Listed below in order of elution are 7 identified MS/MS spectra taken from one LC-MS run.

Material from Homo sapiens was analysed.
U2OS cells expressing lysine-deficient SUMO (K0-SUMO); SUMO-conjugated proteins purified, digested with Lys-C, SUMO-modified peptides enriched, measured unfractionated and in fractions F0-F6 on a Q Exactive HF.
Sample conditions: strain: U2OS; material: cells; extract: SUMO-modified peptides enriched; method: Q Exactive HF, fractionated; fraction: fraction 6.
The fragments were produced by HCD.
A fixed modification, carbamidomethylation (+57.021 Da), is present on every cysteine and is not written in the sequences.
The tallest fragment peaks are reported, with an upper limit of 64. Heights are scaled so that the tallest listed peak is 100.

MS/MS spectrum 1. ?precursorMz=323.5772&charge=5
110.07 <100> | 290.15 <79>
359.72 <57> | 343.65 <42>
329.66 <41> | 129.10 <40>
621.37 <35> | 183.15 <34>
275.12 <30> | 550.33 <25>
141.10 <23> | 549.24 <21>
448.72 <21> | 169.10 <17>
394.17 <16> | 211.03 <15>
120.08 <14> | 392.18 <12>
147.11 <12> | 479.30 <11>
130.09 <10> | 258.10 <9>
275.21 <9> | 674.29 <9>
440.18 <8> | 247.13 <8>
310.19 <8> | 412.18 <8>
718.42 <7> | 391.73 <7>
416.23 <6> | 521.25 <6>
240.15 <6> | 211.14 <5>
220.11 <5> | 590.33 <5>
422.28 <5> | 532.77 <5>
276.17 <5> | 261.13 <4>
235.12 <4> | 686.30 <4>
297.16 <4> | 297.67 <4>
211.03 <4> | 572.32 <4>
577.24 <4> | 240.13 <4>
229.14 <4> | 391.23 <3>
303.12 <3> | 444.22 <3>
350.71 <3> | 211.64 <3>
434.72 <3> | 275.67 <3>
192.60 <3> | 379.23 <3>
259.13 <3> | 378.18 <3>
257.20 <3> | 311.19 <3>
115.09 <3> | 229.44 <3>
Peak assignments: 147.11 is y1 +K | 275.21 is y2 +K | 422.28 is y3 +F | 211.64 is y3²⁺ | 479.30 is y4 +G | 550.33 is y5 +A | 275.67 is y5²⁺ | 621.37 is y6 +A | 311.19 is y6²⁺ | 718.42 is y7 +P | 359.72 is y7²⁺ | 240.15 is y7³⁺ | 310.19 is y9³⁺ +PL | 275.12 is b2 +HH | 412.18 is b3 +H | 549.24 is b4 +H | 686.30 is b5 +H | 343.65 is b5²⁺ | 229.44 is b5³⁺ | 392.18 is b6²⁺ +P | 448.72 is b7²⁺ +L | 532.77 is b9²⁺ +PA | 129.10 is y1-H2O | 130.09 is y1-NH3 | 257.20 is y2-H2O | 394.17 is b3-H2O | 247.13 is a2 | 521.25 is a4 | 141.10 is int. PA-CO | 169.10 is int. PA | 183.15 is int. PL-CO | 211.14 is int. PL | 235.12 is int. HP | 240.13 is int. PAA | 276.17 is int. FK | 297.16 is int. PAAG | 379.23 is int. PLPA | 444.22 is int. PAAGF | 572.32 is int. PAAGFK | 110.07 is imm H | 120.08 is imm F
ID: HHHHHPLPAAGFKK (prob. 99%)
Explained intensity: 74%; Bond coverage: 12 of 13

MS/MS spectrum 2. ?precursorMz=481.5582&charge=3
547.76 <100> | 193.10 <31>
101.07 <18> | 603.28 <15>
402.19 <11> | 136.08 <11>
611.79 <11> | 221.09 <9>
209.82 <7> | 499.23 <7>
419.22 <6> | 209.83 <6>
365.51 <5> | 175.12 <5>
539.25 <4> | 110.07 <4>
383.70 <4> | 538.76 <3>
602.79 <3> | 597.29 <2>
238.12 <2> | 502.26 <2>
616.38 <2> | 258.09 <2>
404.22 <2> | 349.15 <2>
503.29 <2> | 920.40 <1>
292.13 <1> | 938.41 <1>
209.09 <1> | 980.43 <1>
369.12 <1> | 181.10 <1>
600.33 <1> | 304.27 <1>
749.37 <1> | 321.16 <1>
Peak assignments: 175.12 is y1 +R | 383.70 is y7²⁺ | 419.22 is y8²⁺ +A | 499.23 is y9²⁺ +C | 547.76 is y10²⁺ +P | 365.51 is y10³⁺ | 611.79 is y11²⁺ +Q | 221.09 is b2 +GY | 349.15 is b3 +Q | 749.37 is y7-NH3 | 980.43 is y9-NH3 | 538.76 is y10-H2O²⁺ | 539.25 is y10-NH3²⁺ | 602.79 is y11-H2O²⁺ | 603.28 is y11-NH3²⁺ | 193.10 is a2 | 321.16 is a3 | 258.09 is int. PC | 292.13 is int. YQ | 101.07 is imm Q | 136.08 is imm Y
ID: GYQPCASFGGSRR (prob. 99%)
Explained intensity: 83%; Bond coverage: 6 of 12

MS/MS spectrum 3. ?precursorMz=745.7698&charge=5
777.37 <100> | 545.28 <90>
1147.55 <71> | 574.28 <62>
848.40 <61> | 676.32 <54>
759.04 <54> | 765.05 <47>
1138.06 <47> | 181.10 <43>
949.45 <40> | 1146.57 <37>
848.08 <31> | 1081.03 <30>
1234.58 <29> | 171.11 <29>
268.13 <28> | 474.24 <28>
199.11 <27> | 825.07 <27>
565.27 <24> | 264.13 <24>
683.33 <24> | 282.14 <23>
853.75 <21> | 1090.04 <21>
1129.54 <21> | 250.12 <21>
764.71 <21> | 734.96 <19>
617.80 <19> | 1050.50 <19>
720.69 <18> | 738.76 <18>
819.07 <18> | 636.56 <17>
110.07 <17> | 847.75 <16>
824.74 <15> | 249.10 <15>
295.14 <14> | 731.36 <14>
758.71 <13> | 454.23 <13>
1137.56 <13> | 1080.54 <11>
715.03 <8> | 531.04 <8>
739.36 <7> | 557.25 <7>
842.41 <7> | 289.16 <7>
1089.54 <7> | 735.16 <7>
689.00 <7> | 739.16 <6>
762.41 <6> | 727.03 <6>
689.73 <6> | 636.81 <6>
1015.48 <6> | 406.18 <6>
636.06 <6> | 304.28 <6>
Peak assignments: 289.16 is y2 +NR | 474.24 is y4 +NA | 545.28 is y5 +A | 676.32 is y6 +M | 777.37 is y7 +T | 848.40 is y8 +A | 949.45 is y9 +T | 1050.50 is y10 +T | 1147.55 is y11 +P | 574.28 is y11²⁺ | 1234.58 is y12 +S | 617.80 is y12²⁺ | 689.00 is b20³⁺ | 1089.54 is b21²⁺ +I | 1146.57 is b22²⁺ +N | 764.71 is b22³⁺ | 1129.54 is y11-H2O | 565.27 is y11-H2O²⁺ | 249.10 is b2-NH3 | 406.18 is b8-H2O²⁺ | 557.25 is b11-NH3²⁺ | 1080.54 is b21-H2O²⁺ | 1081.03 is b21-NH3²⁺ | 1137.56 is b22-H2O²⁺ | 1138.06 is b22-NH3²⁺ | 171.11 is int. PT-CO | 181.10 is int. PT-H2O | 199.11 is int. PT | 110.07 is imm H | 765.05 is b22³⁺ isotope | 1090.04 is b21²⁺ isotope
ID: QHSNPGHAGPFPVVSVHNTTINPTSPTTATMANANR as its M+1 isotope (prob. 90%)
Explained intensity: 66%; Bond coverage: 13 of 35

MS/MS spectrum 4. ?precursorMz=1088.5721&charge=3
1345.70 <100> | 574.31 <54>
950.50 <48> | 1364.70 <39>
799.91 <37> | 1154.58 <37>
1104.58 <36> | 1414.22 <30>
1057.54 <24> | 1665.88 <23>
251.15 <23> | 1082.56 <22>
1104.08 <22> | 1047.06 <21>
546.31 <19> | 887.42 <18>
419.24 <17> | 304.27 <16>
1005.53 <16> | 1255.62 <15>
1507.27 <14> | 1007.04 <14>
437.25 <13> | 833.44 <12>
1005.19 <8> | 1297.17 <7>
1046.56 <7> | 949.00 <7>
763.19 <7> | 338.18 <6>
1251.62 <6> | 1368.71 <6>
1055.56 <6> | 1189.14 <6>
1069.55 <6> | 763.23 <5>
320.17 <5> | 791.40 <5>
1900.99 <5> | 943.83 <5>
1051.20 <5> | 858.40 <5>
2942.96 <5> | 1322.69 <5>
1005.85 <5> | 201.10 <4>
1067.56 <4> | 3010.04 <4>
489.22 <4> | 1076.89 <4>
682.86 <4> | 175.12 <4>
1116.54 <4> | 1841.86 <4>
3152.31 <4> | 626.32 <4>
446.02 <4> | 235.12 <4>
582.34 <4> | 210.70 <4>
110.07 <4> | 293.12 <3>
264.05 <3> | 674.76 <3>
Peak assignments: 175.12 is y1 +R | 887.42 is y7 | 1154.58 is y10 +PGL | 1255.62 is y11 +T | 1368.71 is y12 +I | 1665.88 is y15 +PSL | 833.44 is y15²⁺ | 950.50 is y17²⁺ +PH | 1007.04 is y18²⁺ +L | 1297.17 is y24²⁺ | 1345.70 is y25²⁺ +P | 1414.22 is y26²⁺ +H | 1507.27 is y28²⁺ +SV | 1005.19 is y28³⁺ | 251.15 is b2 +LH | 338.18 is b3 +S | 437.25 is b4 +V | 574.31 is b5 +H | 1057.54 is b10 | 1251.62 is b12 +GH | 626.32 is b12²⁺ | 1364.70 is b13 +L | 682.86 is b13²⁺ | 799.91 is b15²⁺ +PH | 1055.56 is b20²⁺ | 1104.08 is b21²⁺ +P | 1189.14 is b23²⁺ +GL | 320.17 is b3-H2O | 419.24 is b4-H2O | 1046.56 is b20-H2O²⁺ | 546.31 is a5 | 1082.56 is precursor-H2O³⁺ | 235.12 is int. HP | 110.07 is imm H | 1104.58 is b21²⁺ isotope
ID: LHSVHPASLDGHLPHPSLITPGLPSMHYPR (prob. 99%)
Explained intensity: 80%; Bond coverage: 15 of 29

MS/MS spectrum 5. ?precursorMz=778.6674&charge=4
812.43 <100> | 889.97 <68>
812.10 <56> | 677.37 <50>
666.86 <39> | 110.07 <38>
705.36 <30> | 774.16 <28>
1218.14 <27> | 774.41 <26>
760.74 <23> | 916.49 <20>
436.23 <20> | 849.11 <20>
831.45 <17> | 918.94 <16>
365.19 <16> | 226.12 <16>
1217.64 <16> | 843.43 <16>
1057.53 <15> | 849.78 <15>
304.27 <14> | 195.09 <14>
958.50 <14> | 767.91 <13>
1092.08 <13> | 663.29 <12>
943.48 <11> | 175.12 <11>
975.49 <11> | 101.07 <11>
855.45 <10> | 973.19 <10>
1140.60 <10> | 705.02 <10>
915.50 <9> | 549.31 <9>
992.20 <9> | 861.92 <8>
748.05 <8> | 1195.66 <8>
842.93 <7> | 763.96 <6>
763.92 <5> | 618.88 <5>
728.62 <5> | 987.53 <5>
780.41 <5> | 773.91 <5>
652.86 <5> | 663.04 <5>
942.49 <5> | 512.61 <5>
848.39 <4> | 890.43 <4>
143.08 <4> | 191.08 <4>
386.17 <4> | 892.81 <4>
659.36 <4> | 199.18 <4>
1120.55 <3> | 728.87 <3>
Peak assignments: 175.12 is y1 +R | 767.91 is y13²⁺ | 889.97 is y15²⁺ +PF | 958.50 is y16²⁺ +H | 1092.08 is y19²⁺ +PGL | 1140.60 is y20²⁺ +P | 760.74 is y20³⁺ | 1217.64 is y22²⁺ +PG | 812.10 is y22³⁺ | 195.09 is b2 +HG | 365.19 is b4 +GL | 436.23 is b5 +A | 549.31 is b6 +L | 677.37 is b7 +Q | 831.45 is b9 +PG | 1195.66 is b13 | 666.86 is b14²⁺ +H | 659.36 is b7-H2O | 780.41 is b16-NH3²⁺ | 773.91 is precursor-H2O⁴⁺ | 774.16 is precursor-NH3⁴⁺ | 226.12 is int. QP | 101.07 is imm Q | 110.07 is imm H | 774.41 is precursor-NH3⁴⁺ isotope | 812.43 is y22³⁺ isotope | 1218.14 is y22²⁺ isotope
ID: HGGLALQPGPPGLHPFPFHPSLGPLERER as its M+1 isotope (prob. 90%)
Explained intensity: 66%; Bond coverage: 11 of 28

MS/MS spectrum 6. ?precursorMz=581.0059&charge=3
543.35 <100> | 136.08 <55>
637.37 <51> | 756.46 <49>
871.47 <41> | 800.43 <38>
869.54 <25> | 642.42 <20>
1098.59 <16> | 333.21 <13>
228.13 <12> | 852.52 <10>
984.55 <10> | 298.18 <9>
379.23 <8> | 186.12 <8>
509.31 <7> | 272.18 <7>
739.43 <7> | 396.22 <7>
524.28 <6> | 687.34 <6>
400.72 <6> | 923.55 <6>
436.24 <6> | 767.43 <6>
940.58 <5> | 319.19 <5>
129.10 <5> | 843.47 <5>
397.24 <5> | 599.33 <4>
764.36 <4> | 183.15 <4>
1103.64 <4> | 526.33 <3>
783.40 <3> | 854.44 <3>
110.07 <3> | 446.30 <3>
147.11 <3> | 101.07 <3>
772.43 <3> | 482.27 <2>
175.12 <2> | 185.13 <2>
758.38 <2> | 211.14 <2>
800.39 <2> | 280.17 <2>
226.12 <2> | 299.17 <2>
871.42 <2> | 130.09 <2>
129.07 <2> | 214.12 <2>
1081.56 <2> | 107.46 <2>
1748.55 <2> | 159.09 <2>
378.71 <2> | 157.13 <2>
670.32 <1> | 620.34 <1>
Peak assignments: 147.11 is y1 +K | 333.21 is y3 +SV | 446.30 is y4 +I | 543.35 is y5 +P | 272.18 is y5²⁺ | 642.42 is y6 +V | 756.46 is y7 +N | 869.54 is y8 +L | 940.58 is y9 +A | 1103.64 is y10 +Y | 211.14 is b2 +LP | 396.22 is b4 +QG | 509.31 is b5 +L | 637.37 is b6 +Q | 800.43 is b7 +Y | 871.47 is b8 +A | 984.55 is b9 +L | 1098.59 is b10 +N | 129.10 is y1-H2O | 130.09 is y1-NH3 | 739.43 is y7-NH3 | 852.52 is y8-NH3 | 923.55 is y9-NH3 | 620.34 is b6-NH3 | 783.40 is b7-NH3 | 854.44 is b8-NH3 | 1081.56 is b10-NH3 | 183.15 is a2 | 772.43 is a7 | 843.47 is a8 | 157.13 is int. AL-CO | 185.13 is int. AL | 186.12 is int. NV-CO | 214.12 is int. NV | 226.12 is int. PQ | 228.13 is int. LN | 280.17 is int. PIS-H2O | 298.18 is int. PIS | 299.17 is int. QGL | 397.24 is int. VPIS | 524.28 is int. PQGLQ | 687.34 is int. PQGLQY | 101.07 is imm Q | 136.08 is imm Y
ID: LPQGLQYALNVPISVK as its M+1 isotope (prob. 90%)
Explained intensity: 90%; Bond coverage: 12 of 15

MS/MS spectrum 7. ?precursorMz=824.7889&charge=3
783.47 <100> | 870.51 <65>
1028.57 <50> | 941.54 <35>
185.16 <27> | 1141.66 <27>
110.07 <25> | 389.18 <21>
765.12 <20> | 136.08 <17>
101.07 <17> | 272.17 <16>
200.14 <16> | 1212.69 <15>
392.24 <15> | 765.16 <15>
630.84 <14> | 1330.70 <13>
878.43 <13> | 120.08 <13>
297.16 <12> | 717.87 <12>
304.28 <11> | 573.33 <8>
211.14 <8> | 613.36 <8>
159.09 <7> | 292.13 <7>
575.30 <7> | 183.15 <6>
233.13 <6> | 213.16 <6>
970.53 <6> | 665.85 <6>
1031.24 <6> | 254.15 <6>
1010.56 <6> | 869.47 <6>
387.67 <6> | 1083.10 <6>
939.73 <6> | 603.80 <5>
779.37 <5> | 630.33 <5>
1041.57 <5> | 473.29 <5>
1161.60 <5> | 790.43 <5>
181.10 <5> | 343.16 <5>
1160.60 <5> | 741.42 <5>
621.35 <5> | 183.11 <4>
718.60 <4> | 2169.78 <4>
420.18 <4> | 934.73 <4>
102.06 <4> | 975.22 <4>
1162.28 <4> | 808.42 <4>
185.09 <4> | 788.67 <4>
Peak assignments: 272.17 is y2 +PR | 573.33 is y5 +TSL | 783.47 is y7 +PL | 392.24 is y7²⁺ | 870.51 is y8 +S | 941.54 is y9 +A | 1028.57 is y10 +S | 1141.66 is y11 +L | 1212.69 is y12 +A | 613.36 is b6 | 741.42 is b7 +Q | 869.47 is b8 +Q | 1160.60 is b10 +YQ | 1330.70 is b12 +VA | 1010.56 is y10-H2O | 1083.10 is y20-NH3²⁺ | 183.15 is int. PL-CO | 185.09 is int. SP | 211.14 is int. PL | 292.13 is int. QY | 343.16 is int. SASP | 420.18 is int. QQY | 101.07 is imm Q | 136.08 is imm Y | 1161.60 is b10 isotope
ID: TSTPLLQQYQVALSASPLTSLPR as its M+1 isotope (prob. 90%)
Explained intensity: 57%; Bond coverage: 12 of 22